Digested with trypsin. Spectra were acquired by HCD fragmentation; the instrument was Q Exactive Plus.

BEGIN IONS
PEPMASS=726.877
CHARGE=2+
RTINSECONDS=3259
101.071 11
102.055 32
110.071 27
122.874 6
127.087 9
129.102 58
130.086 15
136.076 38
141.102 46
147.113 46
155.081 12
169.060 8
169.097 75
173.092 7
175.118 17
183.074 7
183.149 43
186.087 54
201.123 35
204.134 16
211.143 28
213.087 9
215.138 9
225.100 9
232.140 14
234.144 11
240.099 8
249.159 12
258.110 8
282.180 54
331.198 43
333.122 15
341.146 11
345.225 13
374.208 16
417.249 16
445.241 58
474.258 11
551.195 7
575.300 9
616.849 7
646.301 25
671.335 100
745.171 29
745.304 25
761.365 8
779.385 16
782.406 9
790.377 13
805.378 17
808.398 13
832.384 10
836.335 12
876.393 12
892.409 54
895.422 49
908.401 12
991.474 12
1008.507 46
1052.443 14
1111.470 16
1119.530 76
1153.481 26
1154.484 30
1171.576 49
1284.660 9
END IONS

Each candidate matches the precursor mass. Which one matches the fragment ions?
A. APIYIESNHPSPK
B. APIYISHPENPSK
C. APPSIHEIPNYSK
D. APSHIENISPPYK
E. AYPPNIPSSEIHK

B, that is, APIYISHPENPSK. Matches among the b and y ions: 9 for A, 13 for B, 4 for C, 3 for D and 1 for E.

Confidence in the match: 99%
Peak identities:
671.34: y(6)
169.10: b(2)
445.24: b(4)
129.10: y(1)-H2O
282.18: b(3)
1171.58: y(10)
895.42: y(8)
1008.51: b(9)
141.10: a(2)
147.11: y(1)
331.20: y(3)
183.15: int PI-CO
136.08: imm(Y)
201.12: int IS
102.06: imm(E)
211.14: int PI
110.07: imm(H)
417.25: a(4)
374.21: int PIY
130.09: y(1)-NH3
808.40: y(7)
790.38: y(7)-H2O
991.47: y(9)-NH3
234.14: y(2)
341.15: int PEN
782.41: b(7)
1284.66: y(11)
225.10: int SH